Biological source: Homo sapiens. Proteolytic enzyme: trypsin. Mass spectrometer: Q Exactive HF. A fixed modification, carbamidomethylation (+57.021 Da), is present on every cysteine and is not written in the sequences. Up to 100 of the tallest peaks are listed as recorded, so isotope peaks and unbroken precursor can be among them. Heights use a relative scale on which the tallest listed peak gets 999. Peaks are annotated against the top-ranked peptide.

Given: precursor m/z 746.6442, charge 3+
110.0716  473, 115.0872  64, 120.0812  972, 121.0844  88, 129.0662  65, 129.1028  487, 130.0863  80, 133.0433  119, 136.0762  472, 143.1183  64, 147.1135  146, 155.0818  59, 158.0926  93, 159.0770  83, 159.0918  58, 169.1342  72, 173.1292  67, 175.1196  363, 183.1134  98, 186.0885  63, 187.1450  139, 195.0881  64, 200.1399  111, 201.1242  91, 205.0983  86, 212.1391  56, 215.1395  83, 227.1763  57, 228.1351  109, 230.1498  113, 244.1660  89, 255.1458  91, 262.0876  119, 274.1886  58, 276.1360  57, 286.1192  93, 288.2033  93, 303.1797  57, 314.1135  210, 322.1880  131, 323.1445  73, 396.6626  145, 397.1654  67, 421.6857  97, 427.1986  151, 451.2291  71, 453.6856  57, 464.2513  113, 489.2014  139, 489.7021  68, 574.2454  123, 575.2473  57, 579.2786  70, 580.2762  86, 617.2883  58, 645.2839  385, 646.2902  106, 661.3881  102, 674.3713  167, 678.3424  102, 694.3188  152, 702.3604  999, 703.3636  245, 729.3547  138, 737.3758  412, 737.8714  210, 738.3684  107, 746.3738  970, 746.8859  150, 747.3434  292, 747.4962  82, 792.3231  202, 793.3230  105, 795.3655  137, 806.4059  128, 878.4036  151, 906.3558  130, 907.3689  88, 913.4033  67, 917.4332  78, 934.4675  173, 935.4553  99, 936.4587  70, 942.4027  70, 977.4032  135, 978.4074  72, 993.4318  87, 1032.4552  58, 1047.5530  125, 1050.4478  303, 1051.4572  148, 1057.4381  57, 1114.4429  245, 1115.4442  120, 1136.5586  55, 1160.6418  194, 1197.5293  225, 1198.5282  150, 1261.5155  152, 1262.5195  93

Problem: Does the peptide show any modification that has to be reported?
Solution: Yes, modified as follows: oxidation on M7 and oxidation on M13.

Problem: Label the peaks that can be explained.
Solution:
- 175.1196: y1 +R
- 322.1880: y2 +F
- 451.2291: y3 +E
- 580.2762: y4 +E
- 694.3188: y5 +N
- 795.3655: y6 +T
- 942.4027: y7 +M[Oxidation]
- 1057.4381: y8 +D
- 1114.4429: y9 +G
- 1261.5155: y10 +F
- 195.0881: b2 +HG
- 574.2454: b5 +FTM
- 645.2839: b6 +A
- 323.1445: b6 2+
- 792.3231: b7 +M[Oxidation]
- 396.6626: b7 2+
- 906.3558: b8 +N
- 453.6856: b8 2+
- 977.4032: b9 +A
- 489.2014: b9 2+
- 158.0926: y1-NH3
- 878.4036: y7-CH4SO
- 993.4318: y8-CH4SO
- 1050.4478: y9-CH4SO
- 913.4033: b9-CH4SO
- 617.2883: a6
- 276.1360: internal AFG
- 110.0716: H immonium
- 120.0812: F immonium
- 121.0844: F immonium iso1
- 397.1654: b7 2+ iso1
- 489.7021: b9 2+ iso1
- 575.2473: b5 iso1
- 646.2902: b6 iso1
- 793.3230: b7 iso1
- 978.4074: b9 iso1
- 1051.4572: y9-CH4SO iso1
- 1115.4442: y9 iso1
- 1262.5195: y10 iso1

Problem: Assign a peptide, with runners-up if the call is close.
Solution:
#1 HGFTMAM[Oxidation]NAFGDM[Oxidation]TNEEFR: very strong

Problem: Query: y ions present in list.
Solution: y1, y2, y3, y4, y5, y6, y7, y8, y9 and y10.

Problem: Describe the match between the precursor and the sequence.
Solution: Calculation gives m/z 746.6398, hence an error of +5.9 ppm.